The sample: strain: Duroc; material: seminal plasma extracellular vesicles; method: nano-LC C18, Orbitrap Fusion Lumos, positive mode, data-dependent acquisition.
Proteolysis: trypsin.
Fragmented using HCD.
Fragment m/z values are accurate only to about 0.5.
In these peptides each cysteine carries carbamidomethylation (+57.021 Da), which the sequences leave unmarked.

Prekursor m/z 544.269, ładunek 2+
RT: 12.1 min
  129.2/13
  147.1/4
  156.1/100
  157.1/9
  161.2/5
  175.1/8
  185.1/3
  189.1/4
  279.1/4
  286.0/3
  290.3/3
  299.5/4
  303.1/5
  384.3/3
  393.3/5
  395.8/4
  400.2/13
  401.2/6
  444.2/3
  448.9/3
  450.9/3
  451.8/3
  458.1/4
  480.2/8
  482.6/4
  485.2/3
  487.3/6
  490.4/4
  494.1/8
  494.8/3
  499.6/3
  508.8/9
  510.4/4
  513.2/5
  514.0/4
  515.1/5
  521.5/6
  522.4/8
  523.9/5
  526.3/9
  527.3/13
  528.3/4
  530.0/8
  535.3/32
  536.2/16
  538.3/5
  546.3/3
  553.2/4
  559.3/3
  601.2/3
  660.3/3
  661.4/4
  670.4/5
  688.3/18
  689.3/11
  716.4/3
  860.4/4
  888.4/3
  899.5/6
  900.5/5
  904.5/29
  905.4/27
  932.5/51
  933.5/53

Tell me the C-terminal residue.
Histidine, H.

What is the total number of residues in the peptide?
A total of 10 residues.

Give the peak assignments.
y(1) 156.1; y(2) 303.1; y(3) 400.2; y(4) 487.3; y(8) 899.5; y(9)++ 494.1; b(2) 189.1; b(7) 688.3; b(9) 932.5; b(5)-NH3 513.2; b(7)-H2O 670.4; a(2) 161.2; a(7) 660.3; a(9) 904.5; prec-H2O++ 535.3; y(8) M+1 900.5

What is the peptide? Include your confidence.
TSGQRASPFH
Reliability: very strong

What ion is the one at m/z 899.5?
That's y(8) at m/z 899.5, in other words the last 8 residues (GQRASPFH), charge 1+.

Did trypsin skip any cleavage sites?
1, on the C-terminal side of R5.

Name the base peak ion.
The identity of the m/z 156.1 peak is y(1): the last residue (H), charge 1+.